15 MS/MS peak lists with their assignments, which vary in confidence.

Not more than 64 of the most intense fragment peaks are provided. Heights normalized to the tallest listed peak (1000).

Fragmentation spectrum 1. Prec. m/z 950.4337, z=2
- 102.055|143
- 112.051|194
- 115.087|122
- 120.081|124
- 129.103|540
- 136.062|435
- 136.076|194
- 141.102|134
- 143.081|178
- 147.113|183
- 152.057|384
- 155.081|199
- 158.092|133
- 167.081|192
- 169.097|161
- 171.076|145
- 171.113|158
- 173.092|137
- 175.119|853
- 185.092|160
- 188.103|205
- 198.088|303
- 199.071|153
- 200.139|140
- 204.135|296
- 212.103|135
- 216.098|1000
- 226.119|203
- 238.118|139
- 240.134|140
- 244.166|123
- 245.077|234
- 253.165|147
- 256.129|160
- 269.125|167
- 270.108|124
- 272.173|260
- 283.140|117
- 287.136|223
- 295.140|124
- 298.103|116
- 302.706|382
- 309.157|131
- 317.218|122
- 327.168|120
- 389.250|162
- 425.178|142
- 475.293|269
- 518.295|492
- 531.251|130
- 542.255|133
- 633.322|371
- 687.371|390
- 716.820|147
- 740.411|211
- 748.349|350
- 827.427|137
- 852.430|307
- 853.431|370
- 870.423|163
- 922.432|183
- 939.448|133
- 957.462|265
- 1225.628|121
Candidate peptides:
  NTASSVATLSS(+79.97)NPDGTLGK, probability 0.50
  NTASSVATLS(+79.97)SNPDGTLGK, probability 0.30
  NTASSVAT(+79.97)LSSNPDGTLGK, probability 0.05
These differ only in where the modification sits.
Protein's organism: Neurospora crassa
Peak labels (top candidate):
ion	m/z
b2+	216.098
y1-H2O+	129.103
y7+	687.371
b2-H2O+	198.088
y2+	204.135
y5+	475.293
y10-H3PO4+	957.462
b3+	287.136
a2+	188.103
y1+	147.113
b3-H2O+	269.125
y9-H3PO4+	870.423
b2-NH3+	199.071
b9-H2O+	827.427
b6-H2O+	542.255
b3-NH3+	270.108
y3+	317.218

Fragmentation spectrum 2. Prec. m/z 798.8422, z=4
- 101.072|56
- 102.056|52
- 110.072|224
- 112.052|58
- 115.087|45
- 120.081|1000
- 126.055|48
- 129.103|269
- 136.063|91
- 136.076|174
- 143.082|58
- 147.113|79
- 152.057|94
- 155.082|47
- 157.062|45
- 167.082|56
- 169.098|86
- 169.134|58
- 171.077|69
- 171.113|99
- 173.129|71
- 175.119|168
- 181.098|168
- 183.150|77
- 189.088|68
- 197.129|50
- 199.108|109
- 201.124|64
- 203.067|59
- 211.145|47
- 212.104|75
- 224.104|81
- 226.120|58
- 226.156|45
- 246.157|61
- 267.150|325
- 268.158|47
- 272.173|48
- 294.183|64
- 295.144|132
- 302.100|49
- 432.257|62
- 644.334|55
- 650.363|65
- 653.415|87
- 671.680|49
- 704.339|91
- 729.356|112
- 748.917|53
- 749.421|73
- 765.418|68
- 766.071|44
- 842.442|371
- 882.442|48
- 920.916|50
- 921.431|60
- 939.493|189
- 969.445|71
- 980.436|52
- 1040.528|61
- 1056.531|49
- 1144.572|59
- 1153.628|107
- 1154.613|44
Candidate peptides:
  FFSDEGASSSADQDVHS(+79.97)PAHTPLPEQEAR, probability 0.45
  FFSDEGAS(+79.97)SSADQDVHSPAHTPLPEQEAR, probability 0.10
  FFSDEGASS(+79.97)SADQDVHSPAHTPLPEQEAR, probability 0.10
  FFSDEGASSS(+79.97)ADQDVHSPAHTPLPEQEAR, probability 0.10
These differ only in where the modification sits.
Peak labels (top candidate):
ion	m/z
imm. F	120.081
y7+	842.442
a2+	267.150
imm. H	110.072
y8+	939.493
y1+	175.119
int. TP-H2O	181.098
b2+	295.144
y6+	729.356
int. TP	199.108
int. TP-CO	171.113
int. PA	169.098
int. PL-CO	183.150
y9+	1040.528
y2+	246.157
int. SD	203.067
imm. Q	101.072
imm. E	102.056
int. DEG	302.100
int. PL	211.145

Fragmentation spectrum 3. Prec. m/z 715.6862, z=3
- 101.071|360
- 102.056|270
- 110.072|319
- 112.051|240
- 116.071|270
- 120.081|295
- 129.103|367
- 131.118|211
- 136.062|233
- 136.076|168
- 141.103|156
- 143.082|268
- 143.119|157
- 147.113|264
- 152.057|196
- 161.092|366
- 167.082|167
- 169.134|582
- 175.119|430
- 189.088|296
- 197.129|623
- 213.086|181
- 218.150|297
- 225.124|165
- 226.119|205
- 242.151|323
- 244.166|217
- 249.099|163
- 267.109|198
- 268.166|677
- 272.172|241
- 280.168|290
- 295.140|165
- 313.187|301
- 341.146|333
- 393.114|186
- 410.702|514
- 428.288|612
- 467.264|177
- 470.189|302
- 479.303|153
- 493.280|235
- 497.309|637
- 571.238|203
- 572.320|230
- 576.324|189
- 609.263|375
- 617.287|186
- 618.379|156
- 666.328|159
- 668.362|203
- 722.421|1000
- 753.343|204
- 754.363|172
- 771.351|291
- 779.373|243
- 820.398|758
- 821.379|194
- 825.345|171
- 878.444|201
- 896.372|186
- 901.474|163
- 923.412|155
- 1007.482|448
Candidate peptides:
  STPDQETSLPVAVPQS(+79.97)PIAK, probability 0.90
Calculated monoisotopic mass: 2144.0402 Da
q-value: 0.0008
Protein's organism: Neurospora crassa
Peak labels:
ion	m/z
y7-H3PO4+	722.421
y7+	820.398
int. PVA	268.166
y5-H3PO4+	497.309
y4+	428.288
y7++	410.702
y1-H2O+	129.103
a2+	161.092
imm. Q	101.071
int. PDQ	341.146
int. PDQE	470.189
y6-H3PO4++	313.187
y2+	218.150
b2+	189.088
imm. E	102.056
y1+	147.113
int. PDQET	571.238

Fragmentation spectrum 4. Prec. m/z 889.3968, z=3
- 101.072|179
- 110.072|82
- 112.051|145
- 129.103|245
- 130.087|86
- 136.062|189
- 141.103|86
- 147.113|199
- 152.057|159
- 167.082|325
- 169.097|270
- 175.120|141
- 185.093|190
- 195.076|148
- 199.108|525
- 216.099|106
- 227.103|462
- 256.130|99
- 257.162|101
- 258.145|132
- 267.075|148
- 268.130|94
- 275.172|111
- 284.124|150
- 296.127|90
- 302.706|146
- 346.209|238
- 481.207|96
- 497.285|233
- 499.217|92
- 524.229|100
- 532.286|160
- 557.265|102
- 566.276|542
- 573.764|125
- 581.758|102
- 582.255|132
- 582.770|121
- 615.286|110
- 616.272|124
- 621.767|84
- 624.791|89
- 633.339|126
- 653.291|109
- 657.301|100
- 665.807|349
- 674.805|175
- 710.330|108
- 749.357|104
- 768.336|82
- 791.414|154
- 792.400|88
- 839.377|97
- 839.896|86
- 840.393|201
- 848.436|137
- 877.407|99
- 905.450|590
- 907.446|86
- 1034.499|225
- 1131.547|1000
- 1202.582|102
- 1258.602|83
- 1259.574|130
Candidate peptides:
  VS(+79.97)PTSTGHQEGTTTAPEGGGTTWAQK, probability 0.95
Calculated monoisotopic mass: 2665.1657 Da
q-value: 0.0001
Protein's organism: Neurospora crassa
Peak labels:
ion	m/z
y11+	1131.547
y9+	905.450
y11++	566.276
int. PT	199.108
int. PE	227.103
b2-H3PO4+	169.097
y1-H2O+	129.103
y3+	346.209
y10+	1034.499
y1+	147.113
imm. Q	101.072
y4+	532.286
y7+	791.414
int. PEG	284.124
b2+	267.075
y8+	848.436
y2-NH3+	258.145
y5+	633.339
b12-H3PO4++	582.770
y2+	275.172
int. GGT	216.099
b8-H3PO4+	749.357
y11-H2O++	557.265
y12+	1202.582
y2-H2O+	257.162
int. PEGGGT	499.217
y1-NH3+	130.087
imm. H	110.072

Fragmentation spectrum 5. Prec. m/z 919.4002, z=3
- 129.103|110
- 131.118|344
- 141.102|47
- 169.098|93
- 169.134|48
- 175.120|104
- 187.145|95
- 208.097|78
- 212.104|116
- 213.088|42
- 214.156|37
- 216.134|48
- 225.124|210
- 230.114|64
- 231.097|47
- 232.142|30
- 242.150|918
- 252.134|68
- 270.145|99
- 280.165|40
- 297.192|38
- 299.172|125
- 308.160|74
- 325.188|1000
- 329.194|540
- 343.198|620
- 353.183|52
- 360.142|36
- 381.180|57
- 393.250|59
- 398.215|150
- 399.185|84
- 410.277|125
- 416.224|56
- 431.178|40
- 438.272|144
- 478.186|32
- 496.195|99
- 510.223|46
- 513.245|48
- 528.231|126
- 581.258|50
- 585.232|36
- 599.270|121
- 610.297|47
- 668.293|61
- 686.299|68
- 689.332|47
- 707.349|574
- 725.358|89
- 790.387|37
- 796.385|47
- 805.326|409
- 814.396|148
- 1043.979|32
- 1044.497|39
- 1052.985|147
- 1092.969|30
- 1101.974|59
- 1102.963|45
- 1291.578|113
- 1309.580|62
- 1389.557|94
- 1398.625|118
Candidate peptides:
  LQTIPATEEASKPSGMET(+79.97)PPDS(+79.97)PGR, probability 0.65
  LQTIPATEEAS(+79.97)KPSGMETPPDS(+79.97)PGR, probability 0.15
  LQTIPAT(+79.97)EEASKPSGMETPPDS(+79.97)PGR, probability 0.05
These differ only in where the modification sits.
Protein's organism: Neurospora crassa
Peak labels (top candidate):
ion	m/z
b3-H2O+	325.188
b2+	242.150
b3+	343.198
y7-H3PO4+	707.349
y3+	329.194
y7+	805.326
b2-NH3+	225.124
y4-H3PO4+	398.215
b4-H2O+	438.272
int. PATEE	528.231
int. PATEEA	599.270
int. QT-H2O	212.104
y1+	175.120
y4+	496.195
int. PAT	270.145
y13-H3PO4+	1389.557
int. PA	169.098
int. PAT-H2O	252.134
int. QT	230.114
y21-H3PO4++	1101.974
int. SK	216.134
y5-H3PO4+	513.245
int. TE	231.097
int. PA-CO	141.102
y6-H3PO4+	610.297
int. PD	213.088
int. ATEE	431.178
a2+	214.156
int. TEE	360.142
y4-H2O+	478.186
y2+	232.142

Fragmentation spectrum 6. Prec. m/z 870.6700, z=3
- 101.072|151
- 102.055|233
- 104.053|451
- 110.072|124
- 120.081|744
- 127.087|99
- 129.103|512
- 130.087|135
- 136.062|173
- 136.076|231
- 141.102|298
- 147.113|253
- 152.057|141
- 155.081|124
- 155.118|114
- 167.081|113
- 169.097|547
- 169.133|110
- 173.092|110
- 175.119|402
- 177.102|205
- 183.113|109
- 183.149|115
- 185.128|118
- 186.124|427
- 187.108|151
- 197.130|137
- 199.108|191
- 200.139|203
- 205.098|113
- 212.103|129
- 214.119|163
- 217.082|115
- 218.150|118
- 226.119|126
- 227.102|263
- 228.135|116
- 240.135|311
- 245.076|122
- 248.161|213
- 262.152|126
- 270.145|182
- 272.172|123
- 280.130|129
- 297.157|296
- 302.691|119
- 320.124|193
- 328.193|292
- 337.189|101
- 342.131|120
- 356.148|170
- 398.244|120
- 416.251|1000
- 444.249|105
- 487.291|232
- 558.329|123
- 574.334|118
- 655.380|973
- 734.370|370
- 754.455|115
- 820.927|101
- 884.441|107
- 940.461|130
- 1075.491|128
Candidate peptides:
  GFDFDSDNDEDDS(+79.97)MADVPAAPATK, probability 0.65
  GFDFDS(+79.97)DNDEDDSMADVPAAPATK, probability 0.25
These differ only in where the modification sits.
Protein's organism: Neurospora crassa
Peak labels (top candidate):
ion	m/z
y4+	416.251
y7+	655.380
imm. F	120.081
y1-H2O+	129.103
imm. M	104.053
int. PAA	240.135
y7++	328.193
y1+	147.113
imm. E	102.055
y5+	487.291
y2+	248.161
a2+	177.102
b3+	320.124
int. PAT	270.145
y1-NH3+	130.087
y6+	558.329
y4-H2O+	398.244
y8+	754.455
b2+	205.098
int. PAAP	337.189

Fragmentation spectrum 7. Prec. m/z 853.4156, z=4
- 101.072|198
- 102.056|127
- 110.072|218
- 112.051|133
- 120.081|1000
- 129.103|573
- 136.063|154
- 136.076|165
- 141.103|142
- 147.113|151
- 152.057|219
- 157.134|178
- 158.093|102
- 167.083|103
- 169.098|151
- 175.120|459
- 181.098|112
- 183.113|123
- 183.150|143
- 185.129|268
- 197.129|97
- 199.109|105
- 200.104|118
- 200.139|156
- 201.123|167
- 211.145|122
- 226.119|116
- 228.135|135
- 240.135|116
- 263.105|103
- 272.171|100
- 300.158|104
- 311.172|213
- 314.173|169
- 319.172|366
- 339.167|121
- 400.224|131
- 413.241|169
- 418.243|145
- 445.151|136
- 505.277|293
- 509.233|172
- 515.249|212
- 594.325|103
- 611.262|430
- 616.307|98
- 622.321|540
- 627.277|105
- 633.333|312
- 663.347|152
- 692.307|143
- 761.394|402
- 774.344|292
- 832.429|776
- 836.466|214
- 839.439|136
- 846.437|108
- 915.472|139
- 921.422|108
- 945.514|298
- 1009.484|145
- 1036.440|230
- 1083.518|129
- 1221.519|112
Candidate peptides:
  LAEVLPS(+79.97)PTSGIPPGSSGGSFFDNALAQQSVGSR, probability 0.70
  LAEVLPSPTS(+79.97)GIPPGSSGGSFFDNALAQQSVGSR, probability 0.10
  LAEVLPSPT(+79.97)SGIPPGSSGGSFFDNALAQQSVGSR, probability 0.05
These differ only in where the modification sits.
Protein's organism: Neurospora crassa
Peak labels (top candidate):
ion	m/z
imm. F	120.081
y8+	832.429
y1+	175.120
y7+	761.394
y3+	319.172
y6+	633.333
y9+	945.514
y5+	505.277
b2+	185.129
imm. Q	101.072
a2+	157.134
b3+	314.173
b4+	413.241
y4+	418.243
y22++	1083.518
imm. E	102.056
int. PPGS	339.167
int. AEV	300.158
y1-NH3+	158.093
y6-NH3+	616.307

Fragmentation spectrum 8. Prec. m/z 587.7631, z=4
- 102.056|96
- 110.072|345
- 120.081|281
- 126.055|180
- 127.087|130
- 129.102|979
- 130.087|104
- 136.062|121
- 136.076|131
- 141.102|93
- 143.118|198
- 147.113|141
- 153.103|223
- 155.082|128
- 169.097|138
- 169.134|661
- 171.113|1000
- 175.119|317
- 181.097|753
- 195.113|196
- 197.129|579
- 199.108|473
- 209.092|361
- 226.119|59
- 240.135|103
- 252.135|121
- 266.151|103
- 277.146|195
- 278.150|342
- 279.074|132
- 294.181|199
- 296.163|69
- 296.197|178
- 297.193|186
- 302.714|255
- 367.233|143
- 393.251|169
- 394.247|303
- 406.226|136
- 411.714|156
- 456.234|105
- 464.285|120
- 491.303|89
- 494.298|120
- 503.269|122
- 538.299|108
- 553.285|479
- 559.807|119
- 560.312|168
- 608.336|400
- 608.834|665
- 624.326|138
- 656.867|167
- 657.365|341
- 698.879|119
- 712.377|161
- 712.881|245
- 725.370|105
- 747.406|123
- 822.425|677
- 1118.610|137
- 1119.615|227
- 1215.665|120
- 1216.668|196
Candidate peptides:
  AVSPSHLQTSHGPPY(+79.97)DSSASSR, probability 0.40
  AVS(+79.97)PSHLQTSHGPPYDSSASSR, probability 0.05
These differ only in where the modification sits.
Peak labels (top candidate):
ion	m/z
b2+	171.113
imm. H	110.072
y1+	175.119
b2-H2O+	153.103
a2+	143.118
imm. Y	136.076
b3-H2O+	240.135

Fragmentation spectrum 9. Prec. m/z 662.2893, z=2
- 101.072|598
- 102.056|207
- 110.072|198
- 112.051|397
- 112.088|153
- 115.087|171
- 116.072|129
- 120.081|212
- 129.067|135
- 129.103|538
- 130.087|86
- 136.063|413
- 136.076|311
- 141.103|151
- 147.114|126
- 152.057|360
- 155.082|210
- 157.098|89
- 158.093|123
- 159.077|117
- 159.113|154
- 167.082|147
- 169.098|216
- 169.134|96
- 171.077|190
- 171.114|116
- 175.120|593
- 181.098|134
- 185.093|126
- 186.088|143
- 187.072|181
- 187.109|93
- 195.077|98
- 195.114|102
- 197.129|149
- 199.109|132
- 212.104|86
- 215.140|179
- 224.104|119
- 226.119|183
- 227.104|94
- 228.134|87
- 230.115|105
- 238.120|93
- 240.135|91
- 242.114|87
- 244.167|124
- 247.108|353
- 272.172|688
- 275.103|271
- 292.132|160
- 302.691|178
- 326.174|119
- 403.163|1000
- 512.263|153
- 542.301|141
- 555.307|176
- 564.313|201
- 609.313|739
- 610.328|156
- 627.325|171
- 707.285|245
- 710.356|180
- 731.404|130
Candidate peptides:
  (-17.03)-QYQITPGNS(+79.97)PR, probability 0.95
Calculated monoisotopic mass: 1322.5656 Da
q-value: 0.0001
Protein's organism: Neurospora crassa
Peak labels:
ion	m/z
b3+	403.163
y6-H3PO4+	609.313
y2+	272.172
imm. Q	101.072
y1+	175.120
a2+	247.108
imm. Y	136.076
b2+	275.103
y6+	707.285
y7-H3PO4+	710.356
imm. R-NH3	112.088
y5-H3PO4+	512.263
y1-NH3+	158.093

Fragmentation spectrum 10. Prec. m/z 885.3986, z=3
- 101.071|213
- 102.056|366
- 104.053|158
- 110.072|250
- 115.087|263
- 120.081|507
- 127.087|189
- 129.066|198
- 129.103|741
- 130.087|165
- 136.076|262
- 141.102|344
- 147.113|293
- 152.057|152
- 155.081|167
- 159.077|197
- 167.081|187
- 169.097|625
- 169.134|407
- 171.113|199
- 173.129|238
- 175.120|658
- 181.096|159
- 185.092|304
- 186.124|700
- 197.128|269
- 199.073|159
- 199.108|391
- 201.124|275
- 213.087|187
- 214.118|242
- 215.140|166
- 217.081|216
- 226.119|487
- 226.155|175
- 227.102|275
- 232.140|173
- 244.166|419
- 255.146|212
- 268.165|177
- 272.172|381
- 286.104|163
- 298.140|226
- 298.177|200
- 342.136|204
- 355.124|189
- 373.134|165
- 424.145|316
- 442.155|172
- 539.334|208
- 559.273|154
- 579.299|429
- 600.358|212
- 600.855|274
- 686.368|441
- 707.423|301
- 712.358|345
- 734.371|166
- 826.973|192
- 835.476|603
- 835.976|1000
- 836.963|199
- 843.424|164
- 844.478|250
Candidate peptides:
  (-17.03)-QSSSSAPVPQSSPSQTQT(+79.97)NLPFGMK, probability 0.15
  (-17.03)-QSSSSAPVPQSSPSQT(+79.97)QTNLPFGMK, probability 0.10
  (-17.03)-QSSSSAPVPQSS(+79.97)PSQTQTNLPFGMK, probability 0.10
  (-17.03)-QSSSSAPVPQSSPS(+79.97)QTQTNLPFGMK, probability 0.05
These differ only in where the modification sits.
Peak labels (top candidate):
ion	m/z
y1-H2O+	129.103
imm. F	120.081
y5+	579.299
y1+	147.113
imm. Q	101.071
b4-H2O+	355.124
b5-H2O+	442.155
b4+	373.134
y1-NH3+	130.087
b3+	286.104
b2+	199.073
imm. M	104.053

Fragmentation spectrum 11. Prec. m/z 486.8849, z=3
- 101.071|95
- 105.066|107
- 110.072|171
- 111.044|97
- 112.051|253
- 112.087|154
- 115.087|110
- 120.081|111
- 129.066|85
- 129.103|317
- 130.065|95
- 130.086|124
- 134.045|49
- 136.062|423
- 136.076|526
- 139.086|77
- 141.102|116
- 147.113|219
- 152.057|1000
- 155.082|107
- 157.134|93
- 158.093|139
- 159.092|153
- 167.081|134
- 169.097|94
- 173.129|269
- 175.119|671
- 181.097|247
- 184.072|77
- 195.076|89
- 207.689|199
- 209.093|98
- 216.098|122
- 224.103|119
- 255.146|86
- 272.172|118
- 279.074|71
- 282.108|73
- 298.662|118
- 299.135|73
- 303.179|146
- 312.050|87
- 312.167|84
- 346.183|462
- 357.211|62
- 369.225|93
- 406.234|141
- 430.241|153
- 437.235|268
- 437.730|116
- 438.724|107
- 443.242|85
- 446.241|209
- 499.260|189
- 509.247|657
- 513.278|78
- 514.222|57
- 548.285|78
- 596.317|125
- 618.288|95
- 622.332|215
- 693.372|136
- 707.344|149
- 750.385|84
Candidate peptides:
  SQTQS(+79.97)PGALYGNR, probability 0.85
  SQT(+79.97)QSPGALYGNR, probability 0.15
These differ only in where the modification sits.
Calculated monoisotopic mass: 1457.6300 Da
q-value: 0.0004
Protein's organism: Neurospora crassa
Peak labels (top candidate):
ion	m/z
y1+	175.119
y4+	509.247
imm. Y	136.076
y3+	346.183
y5+	622.332
imm. R-NH3	112.087
y1-NH3+	158.093
y6+	693.372
b2+	216.098
imm. Q	101.071
y7+	750.385
b3-H2O+	299.135
b5-H3PO4+	514.222

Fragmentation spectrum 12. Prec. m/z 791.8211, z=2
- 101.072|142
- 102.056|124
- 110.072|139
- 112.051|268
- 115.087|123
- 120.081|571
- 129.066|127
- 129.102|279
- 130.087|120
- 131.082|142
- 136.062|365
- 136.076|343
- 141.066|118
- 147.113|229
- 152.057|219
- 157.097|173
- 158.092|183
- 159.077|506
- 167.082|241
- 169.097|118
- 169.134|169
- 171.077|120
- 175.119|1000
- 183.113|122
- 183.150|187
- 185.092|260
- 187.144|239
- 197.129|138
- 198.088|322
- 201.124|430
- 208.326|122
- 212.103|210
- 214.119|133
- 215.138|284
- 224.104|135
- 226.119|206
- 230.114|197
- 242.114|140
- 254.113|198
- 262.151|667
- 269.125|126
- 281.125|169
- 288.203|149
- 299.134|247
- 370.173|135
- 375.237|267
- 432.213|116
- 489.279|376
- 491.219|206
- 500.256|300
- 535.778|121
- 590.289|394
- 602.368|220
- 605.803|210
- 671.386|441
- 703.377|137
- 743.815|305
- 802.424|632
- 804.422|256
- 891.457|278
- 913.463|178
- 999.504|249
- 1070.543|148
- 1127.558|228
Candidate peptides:
  TGT(+79.97)GASQMS(+79.97)LNSLR, probability 0.50
  TGTGAS(+79.97)QMS(+79.97)LNSLR, probability 0.45
These differ only in where the modification sits.
Protein's organism: Neurospora crassa
Peak labels (top candidate):
ion	m/z
y1+	175.119
y7-H3PO4+	802.424
b2+	159.077
y6-H3PO4+	671.386
y4+	489.279
y3+	375.237
b4-H3PO4+	299.134
y5+	602.368
y1-NH3+	158.092
y2+	288.203
a2+	131.082
imm. Q	101.072
b3-H3PO4+	242.114
b5-H3PO4+	370.173
b2-H2O+	141.066

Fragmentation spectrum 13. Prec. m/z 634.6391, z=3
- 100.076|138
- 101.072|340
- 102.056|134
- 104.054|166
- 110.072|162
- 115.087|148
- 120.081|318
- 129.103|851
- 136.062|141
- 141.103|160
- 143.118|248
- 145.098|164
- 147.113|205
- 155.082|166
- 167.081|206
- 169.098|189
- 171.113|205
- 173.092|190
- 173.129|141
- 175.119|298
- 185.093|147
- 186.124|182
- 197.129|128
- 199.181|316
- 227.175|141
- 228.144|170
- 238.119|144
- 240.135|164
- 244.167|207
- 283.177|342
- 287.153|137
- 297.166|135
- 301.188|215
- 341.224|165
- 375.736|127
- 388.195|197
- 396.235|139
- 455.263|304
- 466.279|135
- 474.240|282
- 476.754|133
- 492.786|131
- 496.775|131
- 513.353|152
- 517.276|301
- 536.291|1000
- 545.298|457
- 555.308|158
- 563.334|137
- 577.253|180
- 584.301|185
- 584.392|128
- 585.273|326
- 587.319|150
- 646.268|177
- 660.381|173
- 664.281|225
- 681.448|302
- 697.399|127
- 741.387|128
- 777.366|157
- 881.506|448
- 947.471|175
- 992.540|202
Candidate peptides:
  RAS(+79.97)VTSIQMS(+79.97)PALRPK, probability 0.95
Calculated monoisotopic mass: 1900.8995 Da
Protein's organism: Neurospora crassa
Peak labels:
ion	m/z
y1-H2O+	129.103
y8-H3PO4+	881.506
imm. Q	101.072
y6+	681.448
b6-H2O+	664.281
y2+	244.167
y1+	147.113
b5-H2O+	577.253
b2+	228.144
imm. M	104.054
y6++	341.224
b7-H2O+	777.366
y4+	513.353
b4-H3PO4+	396.235
b3-H3PO4+	297.166
y5+	584.392
b7-H3PO4+	697.399
y7-H3PO4++	375.736

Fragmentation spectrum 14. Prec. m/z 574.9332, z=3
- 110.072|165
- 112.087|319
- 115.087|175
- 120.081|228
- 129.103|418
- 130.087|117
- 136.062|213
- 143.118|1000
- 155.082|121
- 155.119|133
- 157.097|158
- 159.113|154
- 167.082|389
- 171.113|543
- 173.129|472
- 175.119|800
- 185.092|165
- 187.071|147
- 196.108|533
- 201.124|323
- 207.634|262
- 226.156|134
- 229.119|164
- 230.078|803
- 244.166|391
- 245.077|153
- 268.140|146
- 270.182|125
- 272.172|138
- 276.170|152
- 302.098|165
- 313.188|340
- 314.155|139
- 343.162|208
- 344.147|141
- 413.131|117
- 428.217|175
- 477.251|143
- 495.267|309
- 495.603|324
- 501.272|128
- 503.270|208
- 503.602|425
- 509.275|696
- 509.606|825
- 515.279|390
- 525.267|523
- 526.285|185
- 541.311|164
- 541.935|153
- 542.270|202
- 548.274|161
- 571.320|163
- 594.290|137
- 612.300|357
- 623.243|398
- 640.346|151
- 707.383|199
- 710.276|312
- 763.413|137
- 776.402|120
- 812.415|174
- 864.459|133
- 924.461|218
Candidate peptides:
  AVVEDEGISLSPDS(+79.97)PK, probability 0.99
Calculated monoisotopic mass: 1721.7761 Da
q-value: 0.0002
Protein's organism: Neurospora crassa
Peak labels:
ion	m/z
a2+	143.118
b2+	171.113
y5-H3PO4+	525.267
y1-H2O+	129.103
y5+	623.243
y2+	244.166
y6-H3PO4+	612.300
y3-H3PO4+	313.188
y6+	710.276
parent-H3PO4+++	542.270
y4-H3PO4+	428.217
y8-H3PO4+	812.415
int. DEG	302.098
y3-H3PO4++	157.097
int. VED	344.147
y2-H2O+	226.156
b3+	270.182
y1-NH3+	130.087

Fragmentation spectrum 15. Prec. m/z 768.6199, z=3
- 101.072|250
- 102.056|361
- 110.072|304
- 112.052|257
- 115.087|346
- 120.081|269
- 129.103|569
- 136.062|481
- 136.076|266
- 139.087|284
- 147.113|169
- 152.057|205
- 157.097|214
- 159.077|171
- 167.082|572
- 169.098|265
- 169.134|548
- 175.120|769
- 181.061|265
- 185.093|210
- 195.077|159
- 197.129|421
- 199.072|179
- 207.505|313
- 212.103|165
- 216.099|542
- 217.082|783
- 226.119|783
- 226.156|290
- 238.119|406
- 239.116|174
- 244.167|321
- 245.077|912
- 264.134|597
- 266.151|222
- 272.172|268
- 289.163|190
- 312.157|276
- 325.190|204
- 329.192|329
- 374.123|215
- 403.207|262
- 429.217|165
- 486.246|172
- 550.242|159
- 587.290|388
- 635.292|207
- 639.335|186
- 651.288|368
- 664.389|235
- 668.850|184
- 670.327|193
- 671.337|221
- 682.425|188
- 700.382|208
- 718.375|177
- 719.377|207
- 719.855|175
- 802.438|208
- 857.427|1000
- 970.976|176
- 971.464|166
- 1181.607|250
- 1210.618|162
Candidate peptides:
  DEEPVDES(+79.97)DEDEALTM(+15.99)NGGR, probability 0.85
Calculated monoisotopic mass: 2302.8421 Da
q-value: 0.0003
Protein's organism: Neurospora crassa
Peak labels:
ion	m/z
b2+	245.077
a2+	217.082
y1+	175.120
y6-CH4SO+	587.290
y6+	651.288
imm. E	102.056
y4+	403.207
b3+	374.123
y3+	289.163
y5-CH4SO+	486.246
y5+	550.242

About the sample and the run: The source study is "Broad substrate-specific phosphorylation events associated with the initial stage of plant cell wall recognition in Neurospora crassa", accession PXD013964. Sample species: Neurospora crassa. The peptides result from digestion with trypsin. Which instrument? Q Exactive.